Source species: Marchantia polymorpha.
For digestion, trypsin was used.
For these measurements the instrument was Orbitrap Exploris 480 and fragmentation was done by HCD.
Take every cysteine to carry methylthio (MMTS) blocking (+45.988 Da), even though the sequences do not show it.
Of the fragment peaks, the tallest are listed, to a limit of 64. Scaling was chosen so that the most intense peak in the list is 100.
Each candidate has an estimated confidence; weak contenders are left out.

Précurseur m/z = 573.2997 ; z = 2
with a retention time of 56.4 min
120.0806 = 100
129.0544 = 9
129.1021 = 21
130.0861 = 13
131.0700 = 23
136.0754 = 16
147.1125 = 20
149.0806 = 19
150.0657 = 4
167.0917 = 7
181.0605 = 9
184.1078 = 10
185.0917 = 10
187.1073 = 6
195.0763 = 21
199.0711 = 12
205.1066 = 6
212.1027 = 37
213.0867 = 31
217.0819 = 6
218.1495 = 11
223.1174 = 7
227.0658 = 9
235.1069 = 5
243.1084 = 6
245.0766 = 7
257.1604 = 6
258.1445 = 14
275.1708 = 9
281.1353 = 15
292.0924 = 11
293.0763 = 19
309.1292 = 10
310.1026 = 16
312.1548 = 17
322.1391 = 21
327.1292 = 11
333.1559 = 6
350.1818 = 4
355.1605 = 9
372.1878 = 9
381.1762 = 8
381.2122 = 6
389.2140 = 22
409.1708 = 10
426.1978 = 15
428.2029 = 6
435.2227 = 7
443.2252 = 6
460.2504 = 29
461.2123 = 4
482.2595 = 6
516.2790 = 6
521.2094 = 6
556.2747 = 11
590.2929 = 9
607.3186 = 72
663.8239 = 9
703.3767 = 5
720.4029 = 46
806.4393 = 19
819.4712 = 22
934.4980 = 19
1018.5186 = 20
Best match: NPDVIFANQK
Confidence in the match: almost certain
Not ruled out: none
Elemental formula: C51H80N14O16
Calculated mass: 1144.5877 Da
Error: -2.5 ppm
Share of listed intensity explained: 64%
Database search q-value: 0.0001
Protein's organism: Marchantia polymorpha
Observed mass: 1144.585 Da
Stretches of unproven order: none
Ions assigned:
120.0806 → immonium F
129.1021 → y(1)-H2O
130.0861 → y(1)-NH3
147.1125 → y(1)
184.1078 → a(2)
185.0917 → int(PD-CO)
195.0763 → b(2)-NH3
212.1027 → b(2)
213.0867 → int(PD)
243.1084 → int(NQ)
257.1604 → y(2)-H2O
258.1445 → y(2)-NH3
275.1708 → y(2)
310.1026 → b(3)-NH3
312.1548 → int(PDV)
327.1292 → b(3)
333.1559 → int(FAN)
372.1878 → y(3)-NH3
389.2140 → y(3)
409.1708 → b(4)-NH3
426.1978 → b(4)
443.2252 → y(4)-NH3
460.2504 → y(4)
461.2123 → int(FANQ)
516.2790 → y(9)^2
590.2929 → y(5)-NH3
607.3186 → y(5)
703.3767 → y(6)-NH3
720.4029 → y(6)
819.4712 → y(7)
934.4980 → y(8)